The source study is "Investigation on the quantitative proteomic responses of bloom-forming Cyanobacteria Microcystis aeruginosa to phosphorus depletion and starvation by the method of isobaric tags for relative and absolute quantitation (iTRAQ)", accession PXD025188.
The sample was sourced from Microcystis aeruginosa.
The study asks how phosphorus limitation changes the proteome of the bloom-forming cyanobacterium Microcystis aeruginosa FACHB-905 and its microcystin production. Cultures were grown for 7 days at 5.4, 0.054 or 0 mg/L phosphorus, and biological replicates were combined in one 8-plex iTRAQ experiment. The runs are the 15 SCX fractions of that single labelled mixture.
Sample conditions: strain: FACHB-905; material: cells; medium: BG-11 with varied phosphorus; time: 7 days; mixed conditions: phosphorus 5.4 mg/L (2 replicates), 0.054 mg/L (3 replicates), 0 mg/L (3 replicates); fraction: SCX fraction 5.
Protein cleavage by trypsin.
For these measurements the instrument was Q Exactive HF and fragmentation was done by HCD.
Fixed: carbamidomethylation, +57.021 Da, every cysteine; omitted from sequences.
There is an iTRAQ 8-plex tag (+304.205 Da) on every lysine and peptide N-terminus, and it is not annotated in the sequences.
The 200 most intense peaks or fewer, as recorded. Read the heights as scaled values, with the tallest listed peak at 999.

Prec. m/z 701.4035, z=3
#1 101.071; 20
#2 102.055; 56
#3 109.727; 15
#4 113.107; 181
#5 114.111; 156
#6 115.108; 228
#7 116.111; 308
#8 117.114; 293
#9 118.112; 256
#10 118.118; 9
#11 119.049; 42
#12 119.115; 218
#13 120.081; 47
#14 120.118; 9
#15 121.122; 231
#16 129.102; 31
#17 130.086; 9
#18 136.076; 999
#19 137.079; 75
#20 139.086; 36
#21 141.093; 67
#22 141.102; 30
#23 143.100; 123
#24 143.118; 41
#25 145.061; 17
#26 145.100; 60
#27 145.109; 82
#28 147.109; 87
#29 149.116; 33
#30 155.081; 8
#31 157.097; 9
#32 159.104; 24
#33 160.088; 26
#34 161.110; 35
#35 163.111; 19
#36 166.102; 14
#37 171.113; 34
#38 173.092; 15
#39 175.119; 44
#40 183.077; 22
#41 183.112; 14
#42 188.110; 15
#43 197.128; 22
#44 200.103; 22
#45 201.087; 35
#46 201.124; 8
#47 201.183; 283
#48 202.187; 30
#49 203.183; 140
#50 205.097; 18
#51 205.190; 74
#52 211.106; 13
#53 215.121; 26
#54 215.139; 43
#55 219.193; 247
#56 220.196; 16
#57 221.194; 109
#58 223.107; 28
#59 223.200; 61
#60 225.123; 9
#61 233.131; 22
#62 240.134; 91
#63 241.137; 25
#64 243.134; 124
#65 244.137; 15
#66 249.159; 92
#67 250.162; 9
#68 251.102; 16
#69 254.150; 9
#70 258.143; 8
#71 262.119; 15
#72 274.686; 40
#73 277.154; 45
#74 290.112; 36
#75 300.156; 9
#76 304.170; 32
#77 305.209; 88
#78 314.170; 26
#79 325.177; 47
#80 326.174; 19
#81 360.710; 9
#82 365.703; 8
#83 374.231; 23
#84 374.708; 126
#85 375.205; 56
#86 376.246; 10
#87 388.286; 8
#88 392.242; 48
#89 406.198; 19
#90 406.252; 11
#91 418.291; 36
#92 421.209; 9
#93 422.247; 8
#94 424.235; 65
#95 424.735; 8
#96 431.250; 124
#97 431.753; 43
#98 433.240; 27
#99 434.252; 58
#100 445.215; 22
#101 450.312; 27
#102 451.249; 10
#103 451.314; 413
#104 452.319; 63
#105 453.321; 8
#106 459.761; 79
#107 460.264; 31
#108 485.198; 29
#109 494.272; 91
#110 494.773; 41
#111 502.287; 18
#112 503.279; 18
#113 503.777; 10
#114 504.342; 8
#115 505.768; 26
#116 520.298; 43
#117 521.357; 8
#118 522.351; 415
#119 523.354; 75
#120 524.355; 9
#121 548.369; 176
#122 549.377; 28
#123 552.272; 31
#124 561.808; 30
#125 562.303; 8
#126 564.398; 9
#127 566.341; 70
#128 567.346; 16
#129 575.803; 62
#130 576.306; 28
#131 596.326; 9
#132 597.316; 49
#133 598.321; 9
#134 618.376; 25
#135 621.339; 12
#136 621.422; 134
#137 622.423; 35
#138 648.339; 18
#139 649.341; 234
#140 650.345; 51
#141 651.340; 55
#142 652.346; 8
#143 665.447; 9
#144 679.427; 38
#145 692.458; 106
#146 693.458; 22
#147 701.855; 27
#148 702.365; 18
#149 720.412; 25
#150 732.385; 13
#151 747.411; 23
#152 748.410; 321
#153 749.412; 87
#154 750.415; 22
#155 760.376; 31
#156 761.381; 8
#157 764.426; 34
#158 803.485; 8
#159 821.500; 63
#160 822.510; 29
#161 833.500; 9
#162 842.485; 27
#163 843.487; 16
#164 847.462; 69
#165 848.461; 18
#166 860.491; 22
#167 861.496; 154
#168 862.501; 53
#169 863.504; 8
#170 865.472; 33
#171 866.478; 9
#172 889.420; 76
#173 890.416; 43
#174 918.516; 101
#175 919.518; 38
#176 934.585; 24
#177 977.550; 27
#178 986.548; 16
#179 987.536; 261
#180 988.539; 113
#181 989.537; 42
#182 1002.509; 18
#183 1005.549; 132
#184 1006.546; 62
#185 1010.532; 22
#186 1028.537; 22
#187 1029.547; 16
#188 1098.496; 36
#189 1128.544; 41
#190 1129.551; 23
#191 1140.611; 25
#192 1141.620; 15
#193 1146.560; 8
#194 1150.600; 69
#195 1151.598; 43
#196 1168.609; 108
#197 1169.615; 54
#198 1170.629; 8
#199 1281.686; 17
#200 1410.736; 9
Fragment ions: 101.071 imm Q; 102.055 imm E; 113.107 reporter ion; 114.111 reporter ion; 115.108 reporter ion; 116.111 reporter ion; 117.114 reporter ion; 118.112 reporter ion; 118.118 reporter ion; 119.115 reporter ion; 120.118 reporter ion; 121.122 reporter ion; 136.076 imm Y; 137.079 imm Y isotope; 143.118 internal-LG-CO; 145.061 internal-GS; 171.113 internal-LG; 173.092 internal-EA-CO; 183.077 internal-EA-H2O; 201.087 internal-EA; 215.139 internal-LE-CO; 223.107 internal-SY-CO; 225.123 internal-LE-H2O; 240.134 internal-LGS-H2O; 241.137 internal-LGS-H2O isotope; 243.134 internal-LE; 244.137 internal-LE isotope; 249.159 internal-YL-CO; 250.162 internal-YL-CO isotope; 251.102 internal-SY; 258.143 internal-LGS; 277.154 internal-YL; 300.156 internal-EAV; 305.209 intact tag; 314.170 internal-LEA; 392.242 b(1); 406.198 internal-YLE; 421.209 internal-LGSY; 451.314 y(1); 452.319 y(1) isotope; 453.321 y(1) 2nd isotope; 502.287 b(2)-H2O; 503.279 b(2)-NH3; 504.342 y(2)-H2O; 520.298 b(2); 522.351 y(2); 523.354 y(2) isotope; 524.355 y(2) 2nd isotope; 621.339 a(3); 621.422 y(3); 622.423 y(3) isotope; 649.341 b(3); 650.345 b(3) isotope; 692.458 y(4); 693.458 y(4) isotope; 720.412 a(4); 748.410 b(4); 749.412 b(4) isotope; 750.415 b(4) 2nd isotope; 803.485 y(5)-H2O; 821.500 y(5); 822.510 y(5) isotope; 833.500 a(5); 847.462 y(13)-NH3^2+; 861.496 b(5); 862.501 b(5) isotope; 863.504 b(5) 2nd isotope; 918.516 b(6); 919.518 b(6) isotope; 934.585 y(6); 977.550 a(7); 987.536 b(7)-H2O; 988.539 b(7)-H2O isotope; 989.537 b(7)-H2O 2nd isotope; 1005.549 b(7); 1006.546 b(7) isotope; 1140.611 a(8); 1141.620 a(8) isotope; 1150.600 b(8)-H2O; 1151.598 b(8)-H2O isotope; 1168.609 b(8); 1169.615 b(8) isotope; 1281.686 b(9); 1410.736 b(10)
Best match: SQEVLGSYLEAVAK, 99%
Molecular formula: C80[13C]14H156N22[15N]2O29
Calculated mass: 2101.1880 Da
Share of listed intensity explained: 63%
Cleavages seen: 13 of 13
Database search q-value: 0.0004
Species: Microcystis aeruginosa
Residues whose order the peaks leave open: none